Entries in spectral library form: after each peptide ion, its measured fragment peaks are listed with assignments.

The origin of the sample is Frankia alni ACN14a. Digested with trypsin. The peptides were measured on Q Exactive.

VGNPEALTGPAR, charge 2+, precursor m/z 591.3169
84.082 7
86.097 22 imm L/I
87.056 40 imm N
102.056 5 imm E
110.072 15
115.087 6
127.087 7 internal-GP-CO
129.103 18 a2
130.087 3
136.076 2
141.102 6 internal-PA-CO
143.082 2
143.118 3
145.098 5
155.081 8 internal-GP
157.097 22 b2
158.092 2 y1-NH3
169.097 7 internal-PA
173.091 2
175.119 28 y1
185.165 6
186.124 9
195.076 3
199.108 15 internal-PE-CO
212.102 7 internal-NP
213.161 2
215.139 2 internal-LT
226.118 6 internal-GPA
227.103 32 internal-PE
232.112 2
243.144 2 a3
271.140 31 b3
271.173 3
272.173 14
298.139 21 internal-PEA
307.091 2
341.146 3 internal-NPE
343.207 7 y3
400.231 40 y4
411.224 6 internal-PEAL
428.232 3
447.247 13 y9-H2O++
456.251 75 y9++
476.758 11
480.207 7 b5-NH3
496.249 6
501.279 54 y5
513.271 2 y10++
569.328 19
569.660 11
582.808 3 precursor-NH3++
583.803 3
614.364 36 y6
685.400 74 y7
717.897 7
758.398 3
796.431 7 y8-H2O
814.443 27 y8
855.453 11
893.478 2 y9-H2O
911.496 100 y9
1026.522 2
1082.559 12 y11
1093.528 17
Estimated confidence: confident, 99%

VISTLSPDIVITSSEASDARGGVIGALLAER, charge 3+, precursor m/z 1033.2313
213.087 4 internal-PD
213.160 20 b2
215.140 3 internal-TL
266.150 4
281.223 2
282.181 6 b3-H2O
284.160 14 internal-IST-H2O
300.119 2 internal-SPD
300.191 6 b3
302.171 6 internal-IST
326.172 5 internal-PDI
353.181 3
365.218 9 y7++
371.191 5
383.229 18 b4-H2O
389.203 4 internal-STLS
397.245 5
401.240 9 b4
413.203 2 internal-LSPD
415.254 2 internal-ISTL
425.239 7 internal-PDIV
434.240 5
452.249 8
470.259 7
478.304 3
484.277 2
486.327 3 a5
488.272 2
496.313 5 b5-H2O
512.271 3
514.327 3 b5
538.324 3 internal-PDIVI
565.337 5
583.347 3 b6-H2O
601.360 3 b6
625.360 2
641.883 14 y13++
778.431 4 y16++
833.451 2
886.468 3 y18++
929.987 6 y19++
980.510 17 y20++
1037.051 19 y21++
1055.622 3 y11
1086.587 20 y22++
1143.134 16 y23++
1144.611 5
1200.649 8 y24++
1215.582 3
1240.163 3 b26-H2O++
1249.172 100 b26++
1251.156 10
1282.763 13 y13
1283.745 11
1284.179 5 y26-NH3++
1284.721 5
1292.688 75 y26++
1312.678 4
1349.232 15 y27++
1399.754 8 y28++
1411.743 2
1425.263 2
1434.266 2 y29-H2O++
1443.273 27 y29++
Estimated confidence: confident, 99%

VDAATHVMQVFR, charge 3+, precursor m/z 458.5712
104.053 8 imm M
110.072 54 imm H
115.087 8 internal-AA-CO
120.081 21 imm F
129.102 7
130.065 7
141.103 9
143.082 7 internal-AA
143.118 35
158.092 10 y1-NH3
159.077 15 internal-DA-CO
159.092 30
169.097 36
171.113 32
173.128 8
175.119 73 y1
187.071 33 internal-DA
187.108 44 a2
187.144 29
195.088 7
197.128 9
201.123 9
209.139 14 internal-HV-CO
215.103 45 b2
215.138 11
215.965 8
237.135 16 internal-HV
239.114 26 internal-TH
258.109 19 internal-DAA
271.176 15
284.196 7
305.162 8 y2-NH3
310.150 7 internal-ATH
322.187 13 y2
338.182 8 internal-THV
357.191 7
374.215 18
381.184 13
421.256 20 y3
442.742 25
445.252 70
468.221 8 b9-H2O++
478.205 9
480.255 7
492.274 14
496.216 15
505.255 7
509.268 31 y8++
544.787 13 y9++
549.316 29 y4
571.303 8 y10-H2O++
580.305 29 y10++
595.282 13 b6
628.813 15 y11-H2O++
631.332 76
637.821 39 y11++
680.356 98 y5
702.441 19
744.418 15
779.423 100 y6
801.437 53
803.461 18
916.483 52 y7
1017.533 17 y8
Estimated confidence: confident, 99%

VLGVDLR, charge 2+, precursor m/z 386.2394
55.055 2
70.066 11
72.082 95 imm V
84.045 2
84.081 2
86.097 100 imm L/I
102.056 4
110.072 4
112.087 2 imm R-NH3
115.087 5
116.071 1
120.081 4
129.066 3
129.103 5
130.065 3
136.076 1
143.118 5 internal-LG-CO
147.113 3
158.092 7 y1-NH3
159.092 1
170.060 1
171.113 5 internal-LG
173.129 2
175.119 29 y1
185.165 97 a2
187.144 6
197.129 11
199.181 7
201.124 2
213.160 19 b2
215.116 2
215.139 6
225.043 1
225.123 2
227.174 1
232.140 3
253.166 1
262.139 1
270.179 4 b3
271.176 5 y2-NH3
272.125 4 internal-GVD
272.171 3
278.686 3
288.203 89 y2
333.189 9
357.213 2
361.196 1
375.224 2
401.287 5
402.245 3
403.231 5 y3
446.272 7
501.313 3
502.299 4 y4
512.318 3
530.329 5
539.364 1
542.297 1 y5-NH3
545.330 4
556.364 3
559.320 73 y5
582.407 3
610.407 4
672.405 11 y6
Estimated confidence: confident, 99%

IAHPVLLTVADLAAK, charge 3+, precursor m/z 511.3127
110.072 36 imm H
120.081 15
129.102 20 y1-H2O
130.086 9 y1-NH3
143.118 11 internal-VA-CO
147.113 17 y1
157.133 10 a2
159.113 20
169.134 14 internal-PV-CO
171.113 9 internal-VA
173.129 49
175.120 25
185.128 11 b2
185.165 10 internal-VL-CO
187.108 10
187.144 9 internal-LT-CO
197.128 18 internal-PV
199.181 17 internal-LL-CO
201.124 24 y2-NH3
209.103 7 internal-AH
213.159 8 internal-VL
215.102 9
215.139 10 internal-LT
218.150 25 y2
227.176 9 internal-LL
229.119 8 internal-DL
235.119 8 internal-HP
245.077 17
286.141 12 internal-VAD
289.187 25 y3
300.155 25 internal-ADL
310.213 14 internal-PVL
322.187 60 b3
357.738 11
371.190 18 internal-ADLA
376.192 10
402.272 32 y4
403.753 64
437.713 8
449.795 8
475.260 11
494.251 9
517.300 32 y5
518.308 47 b5
531.264 45
567.344 14
588.336 100 y6
603.401 13 a6
612.322 22
616.290 15
630.332 12
631.395 72 b6
683.349 16
687.404 39 y7
701.365 7
709.335 9
727.349 19
744.478 26 b7
767.358 19
788.451 32 y8
796.431 19
827.515 31 b8-H2O
845.521 12 b8
874.415 26
Estimated confidence: confident, 99%